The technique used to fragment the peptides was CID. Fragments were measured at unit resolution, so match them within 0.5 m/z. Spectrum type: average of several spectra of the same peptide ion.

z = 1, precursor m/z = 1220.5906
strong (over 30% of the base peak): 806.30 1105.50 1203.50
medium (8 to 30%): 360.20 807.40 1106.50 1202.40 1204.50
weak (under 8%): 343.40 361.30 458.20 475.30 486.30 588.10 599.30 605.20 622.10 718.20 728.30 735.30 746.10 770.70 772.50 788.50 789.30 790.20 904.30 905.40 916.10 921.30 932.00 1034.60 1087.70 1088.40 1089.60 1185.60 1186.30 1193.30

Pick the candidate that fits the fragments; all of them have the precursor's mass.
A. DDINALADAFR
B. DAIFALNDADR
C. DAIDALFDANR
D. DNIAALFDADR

Answer C: DAIDALFDANR.

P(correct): 0.99
Ion assignments: y3 at 360.20, y3 13C at 361.30, y6 at 735.30, y7 at 806.30, y7 13C at 807.40, y8 at 921.30, y9 at 1034.60, y10 at 1105.50, y10 13C at 1106.50, parent-H2O at 1202.40, parent-NH3 at 1203.50